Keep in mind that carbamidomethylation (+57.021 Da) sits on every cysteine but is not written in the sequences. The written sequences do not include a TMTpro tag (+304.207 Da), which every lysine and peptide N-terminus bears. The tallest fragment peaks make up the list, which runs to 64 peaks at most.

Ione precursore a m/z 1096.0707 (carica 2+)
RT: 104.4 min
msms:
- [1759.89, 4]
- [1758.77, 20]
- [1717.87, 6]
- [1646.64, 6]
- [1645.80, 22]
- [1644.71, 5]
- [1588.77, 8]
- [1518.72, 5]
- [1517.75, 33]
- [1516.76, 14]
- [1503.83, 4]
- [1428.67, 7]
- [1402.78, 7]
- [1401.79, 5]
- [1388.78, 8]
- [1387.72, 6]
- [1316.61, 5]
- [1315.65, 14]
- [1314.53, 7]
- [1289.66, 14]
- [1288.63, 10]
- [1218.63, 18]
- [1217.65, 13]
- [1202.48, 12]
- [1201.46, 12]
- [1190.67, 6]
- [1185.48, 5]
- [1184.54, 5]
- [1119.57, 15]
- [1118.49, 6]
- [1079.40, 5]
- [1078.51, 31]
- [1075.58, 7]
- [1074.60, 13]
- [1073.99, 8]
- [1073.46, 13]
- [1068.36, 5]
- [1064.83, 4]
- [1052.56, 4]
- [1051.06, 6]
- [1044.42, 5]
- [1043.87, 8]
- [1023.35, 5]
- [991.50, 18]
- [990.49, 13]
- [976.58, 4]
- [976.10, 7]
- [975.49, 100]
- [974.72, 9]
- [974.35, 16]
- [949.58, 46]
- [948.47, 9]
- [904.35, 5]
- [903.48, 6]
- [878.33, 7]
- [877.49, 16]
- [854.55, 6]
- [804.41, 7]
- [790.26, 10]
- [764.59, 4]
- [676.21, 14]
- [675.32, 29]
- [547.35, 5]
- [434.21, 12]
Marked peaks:
y6: 675.32
y9: 974.35
b5: 877.49
b11: 1516.76
y6 13C: 676.21
y10: 1073.46
b6: 990.49
b8: 1217.65
y11: 1201.46
b1: 434.21
b9: 1288.63
y7: 790.26
b5 13C: 878.33
y12: 1314.53
b7: 1118.49
y8: 903.48
y11-17: 1184.54
y15: 1644.71
b2: 547.35
b10: 1401.79
ID: ELGCLIQVALDAEENGR [very high]
Mods: only the fixed ones | Mass error: -0.3 ppm | Share of listed intensity explained: 29% | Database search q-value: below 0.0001 | Protein match: Pyridoxal phosphate homeostasis protein (KY5_2060c, A0A291Q6A5) | Protein's organism: Streptomyces formicae

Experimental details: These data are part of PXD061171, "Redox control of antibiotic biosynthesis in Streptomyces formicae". Organism of origin: Streptomyces formicae. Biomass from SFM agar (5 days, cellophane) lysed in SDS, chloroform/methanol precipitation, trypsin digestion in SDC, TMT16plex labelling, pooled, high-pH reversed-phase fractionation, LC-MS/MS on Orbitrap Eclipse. The sample: material: whole-cell biomass; medium: SFM agar; time: 5 days growth. Enzyme: trypsin. Precursors were fragmented using CID; instrument: Orbitrap Eclipse. Fragment m/z values are accurate only to about 0.5.